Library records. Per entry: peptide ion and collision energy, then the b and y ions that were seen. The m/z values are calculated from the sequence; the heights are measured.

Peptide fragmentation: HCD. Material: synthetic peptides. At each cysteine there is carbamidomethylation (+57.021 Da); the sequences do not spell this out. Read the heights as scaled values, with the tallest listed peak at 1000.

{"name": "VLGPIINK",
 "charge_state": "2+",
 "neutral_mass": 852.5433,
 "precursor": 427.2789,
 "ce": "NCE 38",
 "peak_list": [[147.113,230,"y_1"],[213.160,270,"b_2"],[261.156,1000,"y_2"],[270.181,40,"b_3"],[292.692,210,"y_5^2"],[374.240,620,"y_3"],[487.324,110,"y_4"],[584.377,100,"y_5"],[641.398,270,"y_6"],[754.482,60,"y_7"]]}

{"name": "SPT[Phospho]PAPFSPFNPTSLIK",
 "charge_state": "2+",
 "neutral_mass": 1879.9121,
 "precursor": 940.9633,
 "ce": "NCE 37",
 "peak_list": [[147.113,220,"y_1"],[185.092,80,"b_2"],[260.197,190,"y_2"],[366.106,260,"b_3"],[373.281,90,"y_3"],[460.313,150,"y_4"],[508.792,100,"y_9^2"],[534.196,50,"b_5"],[552.308,80,"y_10^2"],[561.361,30,"y_5"],[658.413,940,"y_6"],[674.369,150,"y_12^2"],[709.888,40,"y_13^2"],[772.456,240,"y_7"],[919.525,80,"y_8"],[1016.578,1000,"y_9"],[1103.609,560,"y_10"],[1250.678,180,"y_11"],[1347.731,570,"y_12"],[1418.768,110,"y_13"],[1515.821,180,"y_14"]]}

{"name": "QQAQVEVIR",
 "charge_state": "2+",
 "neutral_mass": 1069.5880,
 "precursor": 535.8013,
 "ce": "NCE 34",
 "peak_list": [[175.119,270,"y_1"],[257.124,70,"b_2"],[288.203,180,"y_2"],[328.162,130,"b_3"],[387.271,270,"y_3"],[516.314,660,"y_4"],[615.382,700,"y_5"],[743.441,360,"y_6"],[814.478,1000,"y_7"],[942.537,70,"y_8"]]}

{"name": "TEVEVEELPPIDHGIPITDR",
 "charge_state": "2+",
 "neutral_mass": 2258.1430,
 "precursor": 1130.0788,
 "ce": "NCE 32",
 "peak_list": [[175.119,100,"y_1"],[231.098,140,"b_2"],[330.166,120,"b_3"],[391.194,40,"y_3"],[459.209,210,"b_4"],[558.277,90,"b_5"],[601.330,300,"y_5"],[617.333,40,"y_11^2"],[665.859,460,"y_12^2"],[687.320,80,"b_6"],[771.436,70,"y_7"],[816.362,120,"b_7"],[851.444,30,"y_15^2"],[908.495,380,"y_8"],[929.446,40,"b_8"],[1023.522,40,"y_9"],[1233.659,120,"y_11"],[1330.711,1000,"y_12"],[1443.795,100,"y_13"],[1572.838,30,"y_14"],[1658.827,20,"b_15"],[1701.881,70,"y_15"]]}

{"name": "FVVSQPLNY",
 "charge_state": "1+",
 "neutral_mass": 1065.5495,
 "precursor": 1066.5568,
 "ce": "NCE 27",
 "peak_list": [[247.144,210,"b_2"],[296.124,190,"y_2"],[346.213,140,"b_3"],[409.208,30,"y_3"],[433.245,50,"b_4"],[506.261,1000,"y_4"],[561.303,110,"b_5"],[634.320,50,"y_5"],[658.356,30,"b_6"],[721.352,20,"y_6"],[771.440,30,"b_7"],[820.420,10,"y_7"],[885.483,20,"b_8"]]}

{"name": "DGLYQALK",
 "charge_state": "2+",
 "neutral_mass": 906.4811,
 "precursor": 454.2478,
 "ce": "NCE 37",
 "peak_list": [[147.113,806,"y_1"],[173.056,361,"b_2"],[260.197,542,"y_2"],[286.140,181,"b_3"],[311.682,28,"y_5^2"],[331.234,903,"y_3"],[459.293,347,"y_4"],[622.356,1000,"y_5"],[735.440,69,"y_6"],[792.461,28,"y_7"]]}